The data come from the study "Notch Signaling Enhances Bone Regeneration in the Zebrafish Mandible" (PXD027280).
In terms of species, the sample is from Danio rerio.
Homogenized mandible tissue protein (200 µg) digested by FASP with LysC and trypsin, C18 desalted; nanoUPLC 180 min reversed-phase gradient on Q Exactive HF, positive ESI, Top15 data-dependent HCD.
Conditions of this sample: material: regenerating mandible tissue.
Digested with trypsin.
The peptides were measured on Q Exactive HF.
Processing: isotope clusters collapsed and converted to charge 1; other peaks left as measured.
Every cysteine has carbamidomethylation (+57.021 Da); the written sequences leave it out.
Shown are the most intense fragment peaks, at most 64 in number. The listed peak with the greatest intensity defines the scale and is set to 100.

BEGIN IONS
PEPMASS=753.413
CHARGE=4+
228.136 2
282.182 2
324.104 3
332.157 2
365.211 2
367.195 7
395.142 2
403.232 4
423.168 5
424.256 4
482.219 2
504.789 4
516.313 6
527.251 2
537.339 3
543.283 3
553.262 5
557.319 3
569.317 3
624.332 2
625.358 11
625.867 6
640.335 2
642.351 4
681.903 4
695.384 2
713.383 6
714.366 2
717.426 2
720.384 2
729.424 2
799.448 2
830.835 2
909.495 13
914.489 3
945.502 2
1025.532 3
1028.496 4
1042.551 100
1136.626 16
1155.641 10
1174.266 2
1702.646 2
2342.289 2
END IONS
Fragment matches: 403.23 is y4; 516.31 is y5 +I; 729.42 is y7 +NV; 365.21 is y7++; 945.50 is y9 +SE; 1042.55 is y10 +P; 1155.64 is y11 +L; 543.28 is b6; 642.35 is b7 +V; 713.38 is b8 +A; 909.50 is b10 +PV; 1136.63 is b12 +VQ; 1025.53 is y10-NH3; 569.32 is y11-H2O++; 282.18 is b3-H2O; 624.33 is b7-H2O; 695.38 is b8-H2O; 228.14 is int VQ; 324.10 is int YC; 423.17 is int YCV; 424.26 is int PVVQ; 537.34 is int PVVQI
Best candidate: LSVGADVAPVVQILAYCVLPSENVIAANK
Estimated confidence: 90%
Chemical formula: C135H224N34O41S
Cleavages seen: 11 of 28
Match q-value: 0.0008
Precursor neutral mass: 3009.623 Da